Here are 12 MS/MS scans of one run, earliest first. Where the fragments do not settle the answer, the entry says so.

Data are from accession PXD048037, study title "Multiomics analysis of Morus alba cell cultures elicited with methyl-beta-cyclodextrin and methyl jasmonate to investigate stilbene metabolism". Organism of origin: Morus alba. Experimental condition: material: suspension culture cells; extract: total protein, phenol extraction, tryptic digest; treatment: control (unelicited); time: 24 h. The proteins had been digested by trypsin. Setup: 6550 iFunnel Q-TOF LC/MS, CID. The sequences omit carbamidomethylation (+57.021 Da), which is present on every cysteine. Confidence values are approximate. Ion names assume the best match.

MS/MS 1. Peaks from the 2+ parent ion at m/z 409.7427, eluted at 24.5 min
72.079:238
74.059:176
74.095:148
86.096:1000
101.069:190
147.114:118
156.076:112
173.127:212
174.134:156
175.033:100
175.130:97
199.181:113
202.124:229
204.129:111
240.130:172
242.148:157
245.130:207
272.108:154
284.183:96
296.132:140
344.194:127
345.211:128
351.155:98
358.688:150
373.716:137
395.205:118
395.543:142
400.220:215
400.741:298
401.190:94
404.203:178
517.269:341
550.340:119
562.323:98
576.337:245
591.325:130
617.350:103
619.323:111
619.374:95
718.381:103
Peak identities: none made
Proposed peptide: no confident match

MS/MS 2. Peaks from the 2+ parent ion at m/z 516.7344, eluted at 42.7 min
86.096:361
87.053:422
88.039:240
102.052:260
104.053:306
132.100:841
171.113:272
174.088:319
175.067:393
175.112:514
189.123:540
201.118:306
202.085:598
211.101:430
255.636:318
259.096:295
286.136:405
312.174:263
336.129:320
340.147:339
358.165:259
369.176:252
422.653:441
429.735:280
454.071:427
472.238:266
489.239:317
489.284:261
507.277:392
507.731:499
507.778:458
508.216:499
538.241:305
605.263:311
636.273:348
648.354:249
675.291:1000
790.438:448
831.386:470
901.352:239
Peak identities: immonium L/I = 86.10, y1 = 132.10, y2-H2O = 171.11, a2 = 174.09, y2 = 189.12, b2 = 202.09, y3 = 340.15, parent-H2O²⁺ = 507.73, parent-NH3²⁺ = 508.22, y6 = 675.29, y8 = 831.39, b9 = 901.35
Proposed peptide: NSGVAYTEGL + a sodium ion in place of a proton (+21.982 Da) (site open)
Estimated confidence: good, 90%

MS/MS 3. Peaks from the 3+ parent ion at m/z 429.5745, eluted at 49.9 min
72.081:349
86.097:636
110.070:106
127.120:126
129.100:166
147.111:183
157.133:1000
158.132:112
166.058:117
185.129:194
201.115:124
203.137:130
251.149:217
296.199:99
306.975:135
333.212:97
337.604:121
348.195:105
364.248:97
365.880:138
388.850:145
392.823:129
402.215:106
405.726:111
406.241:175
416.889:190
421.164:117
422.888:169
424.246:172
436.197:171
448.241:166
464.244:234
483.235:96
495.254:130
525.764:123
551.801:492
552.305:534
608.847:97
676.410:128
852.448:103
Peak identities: immonium V = 72.08, immonium L/I = 86.10, immonium H = 110.07, y1 = 147.11, a2 = 157.13, b2 = 185.13, internal LH = 251.15, y3 = 333.21, y4 = 448.24, y9²⁺ = 495.25, y10²⁺ = 551.80, y10²⁺+i = 552.31, b7 = 676.41, y8 = 852.45
Proposed peptide: ALLHLAGYDSVK
Estimated confidence: firm, 99%
Calculated monoisotopic mass: 1285.7030 Da; Precursor error: -1.1 ppm; Bond coverage: 7 of 11; Peptide ends: one end was not made by the enzyme

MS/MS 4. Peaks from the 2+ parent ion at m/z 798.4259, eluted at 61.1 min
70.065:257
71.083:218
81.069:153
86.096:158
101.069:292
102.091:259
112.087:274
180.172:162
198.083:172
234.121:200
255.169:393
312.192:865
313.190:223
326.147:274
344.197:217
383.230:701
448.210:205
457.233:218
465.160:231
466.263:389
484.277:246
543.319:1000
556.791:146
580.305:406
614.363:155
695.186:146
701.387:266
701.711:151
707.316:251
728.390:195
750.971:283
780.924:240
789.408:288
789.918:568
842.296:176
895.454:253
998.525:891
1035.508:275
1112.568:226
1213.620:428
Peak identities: immonium P = 70.07, immonium L/I = 86.10, immonium R-NH3 = 112.09, b2 = 255.17, b3 = 312.19, b4 = 383.23, b5-H2O = 466.26, b5 = 484.28, y5 = 543.32, y11²⁺ = 556.79, b6-H2O = 580.31, y6 = 614.36, y7 = 701.39, parent-NH3²⁺ = 789.92, b9 = 895.45, y10 = 998.53, b11-H2O = 1035.51, y11 = 1112.57, y12 = 1213.62
Proposed peptide: [Formyl]-IIGATNPAESAPGTIR
Estimated confidence: good, 90%
Calculated monoisotopic mass: 1594.8315 Da; Precursor error: +3.6 ppm; Bond coverage: 8 of 15

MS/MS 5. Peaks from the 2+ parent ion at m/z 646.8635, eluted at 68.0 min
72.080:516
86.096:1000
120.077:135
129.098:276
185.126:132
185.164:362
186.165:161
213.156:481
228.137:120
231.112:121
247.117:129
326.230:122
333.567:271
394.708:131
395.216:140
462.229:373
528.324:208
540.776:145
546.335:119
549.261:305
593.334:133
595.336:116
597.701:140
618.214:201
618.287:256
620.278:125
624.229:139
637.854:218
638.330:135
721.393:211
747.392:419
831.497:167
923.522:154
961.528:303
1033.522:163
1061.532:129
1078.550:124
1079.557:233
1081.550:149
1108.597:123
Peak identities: immonium V = 72.08, immonium L/I = 86.10, b2 = 185.13, y4 = 462.23, b5-H2O = 528.32, b5 = 546.34, y5 = 549.26, parent-H2O²⁺ = 637.85, y7 = 747.39, b8 = 831.50, y9 = 961.53, y10 = 1108.60
Proposed peptide: ALFTIVVSGT[Formyl]EK
Estimated confidence: speculative, 25%
Other contenders: ALFTIVVS[Formyl]GTEK [speculative, 10%]
The fragments leave the site open.

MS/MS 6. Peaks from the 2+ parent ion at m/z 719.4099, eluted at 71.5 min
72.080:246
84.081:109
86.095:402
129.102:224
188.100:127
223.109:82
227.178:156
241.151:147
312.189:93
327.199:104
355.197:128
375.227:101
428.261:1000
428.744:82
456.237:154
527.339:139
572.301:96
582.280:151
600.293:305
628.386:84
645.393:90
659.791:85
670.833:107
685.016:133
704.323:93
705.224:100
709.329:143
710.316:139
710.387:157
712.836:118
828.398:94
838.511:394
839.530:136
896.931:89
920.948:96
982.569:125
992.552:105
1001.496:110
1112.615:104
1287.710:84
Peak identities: immonium V = 72.08, immonium L/I = 86.10, b2 = 241.15, internal PIT = 312.19, a3 = 327.20, b3 = 355.20, y4 = 428.26, b4 = 456.24, y5 = 527.34, a6 = 572.30, b6-H2O = 582.28, b6 = 600.29, y6 = 628.39, y8 = 838.51, y10 = 982.57, b10-H2O = 992.55
Proposed peptide: [Formyl]-VLNTGSPITVPVGR
Estimated confidence: good, 90%
Calculated monoisotopic mass: 1436.7987 Da; Precursor error: +4.5 ppm; Bond coverage: 7 of 13

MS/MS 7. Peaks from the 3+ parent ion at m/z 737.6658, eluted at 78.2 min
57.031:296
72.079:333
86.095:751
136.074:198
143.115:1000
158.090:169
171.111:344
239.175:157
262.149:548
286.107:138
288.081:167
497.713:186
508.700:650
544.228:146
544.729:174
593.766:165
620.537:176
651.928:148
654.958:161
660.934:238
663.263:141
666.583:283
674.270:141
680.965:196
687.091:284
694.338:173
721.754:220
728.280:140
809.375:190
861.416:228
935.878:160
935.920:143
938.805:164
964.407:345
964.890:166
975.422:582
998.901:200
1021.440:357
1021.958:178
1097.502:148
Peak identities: immonium V = 72.08, immonium L/I = 86.10, immonium Y = 136.07, a2 = 143.12, y1-NH3 = 158.09, b2 = 171.11, y2 = 262.15, y6 = 694.34, y7 = 809.38, y16²⁺ = 935.88
Proposed peptide: GILGYTEEDVVSTDFIGDSR with a calcium ion in place of two protons (+37.947 Da); the site is not settled
Estimated confidence: tentative, 40%

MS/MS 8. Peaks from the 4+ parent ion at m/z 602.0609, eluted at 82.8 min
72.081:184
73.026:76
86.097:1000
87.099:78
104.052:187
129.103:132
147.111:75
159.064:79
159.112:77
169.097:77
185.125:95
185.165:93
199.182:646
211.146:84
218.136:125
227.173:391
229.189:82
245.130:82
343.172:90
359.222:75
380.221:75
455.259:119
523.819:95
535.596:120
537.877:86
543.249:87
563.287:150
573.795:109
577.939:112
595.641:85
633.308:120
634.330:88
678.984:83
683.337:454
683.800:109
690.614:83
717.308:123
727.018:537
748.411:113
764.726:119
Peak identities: none made
Proposed peptide: no confident match

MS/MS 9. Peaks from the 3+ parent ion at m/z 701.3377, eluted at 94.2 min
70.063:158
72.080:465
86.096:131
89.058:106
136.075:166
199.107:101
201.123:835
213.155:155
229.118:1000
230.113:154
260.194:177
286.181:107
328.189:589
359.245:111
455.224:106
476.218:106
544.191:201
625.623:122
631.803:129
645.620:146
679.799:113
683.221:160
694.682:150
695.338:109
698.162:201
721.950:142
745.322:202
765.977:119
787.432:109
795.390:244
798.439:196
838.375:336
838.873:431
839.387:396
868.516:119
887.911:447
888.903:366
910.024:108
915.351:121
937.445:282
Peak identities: none made
Proposed peptide: unidentified

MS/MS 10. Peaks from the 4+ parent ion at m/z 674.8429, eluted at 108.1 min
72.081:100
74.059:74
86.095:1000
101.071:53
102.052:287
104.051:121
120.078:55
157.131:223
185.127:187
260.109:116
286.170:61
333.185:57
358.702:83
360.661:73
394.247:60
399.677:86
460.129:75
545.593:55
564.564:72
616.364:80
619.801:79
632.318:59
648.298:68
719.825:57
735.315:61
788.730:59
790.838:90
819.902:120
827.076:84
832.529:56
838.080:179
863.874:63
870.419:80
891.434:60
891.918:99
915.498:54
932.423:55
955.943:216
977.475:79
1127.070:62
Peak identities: immonium V = 72.08, y1²⁺ = 74.06, immonium L/I = 86.10, immonium Q = 101.07, immonium M = 104.05, a2 = 157.13, b2 = 185.13, y5 = 616.36, y15²⁺ = 819.90, y16²⁺ = 870.42, y8 = 915.50, y18²⁺ = 977.48, y21²⁺ = 1127.07
Proposed peptide: AIMQDLATLTGGEVITEELGLNIEK + a potassium ion in place of a proton (+37.956 Da) (site open)
Estimated confidence: tentative, 40%

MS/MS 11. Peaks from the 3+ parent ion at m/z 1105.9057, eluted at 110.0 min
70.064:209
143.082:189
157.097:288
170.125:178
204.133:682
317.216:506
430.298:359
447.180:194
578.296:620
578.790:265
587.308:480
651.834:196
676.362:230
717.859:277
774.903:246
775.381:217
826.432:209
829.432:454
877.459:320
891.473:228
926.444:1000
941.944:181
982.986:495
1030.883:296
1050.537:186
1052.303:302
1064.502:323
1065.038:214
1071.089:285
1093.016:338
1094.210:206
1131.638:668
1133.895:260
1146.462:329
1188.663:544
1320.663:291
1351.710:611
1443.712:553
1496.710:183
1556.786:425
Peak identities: none made
Proposed peptide: no confident match

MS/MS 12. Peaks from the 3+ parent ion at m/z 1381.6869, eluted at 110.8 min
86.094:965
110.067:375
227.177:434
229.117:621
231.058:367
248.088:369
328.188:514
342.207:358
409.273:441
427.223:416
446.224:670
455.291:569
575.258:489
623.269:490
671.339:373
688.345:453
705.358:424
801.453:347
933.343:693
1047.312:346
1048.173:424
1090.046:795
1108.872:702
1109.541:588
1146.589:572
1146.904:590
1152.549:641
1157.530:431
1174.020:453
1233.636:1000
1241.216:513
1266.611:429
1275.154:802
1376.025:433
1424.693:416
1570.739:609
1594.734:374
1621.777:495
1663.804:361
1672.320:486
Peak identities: immonium L/I = 86.09, immonium H = 110.07, y2-NH3 = 231.06, y2 = 248.09, y4 = 446.22, y5 = 575.26, b13²⁺ = 671.34, y6 = 688.35, b21²⁺ = 1090.05, b22-H2O²⁺ = 1109.54, b25-NH3²⁺ = 1266.61, b25²⁺ = 1275.15, parent-NH3³⁺ = 1376.03, b28²⁺ = 1424.69, b30²⁺ = 1570.74, y14 = 1594.73
Proposed peptide: FRSDVPQGGLANVAATVMNLHGLEAPSN[Deamidated]YETTLIEVVDN
Estimated confidence: tentative, 55%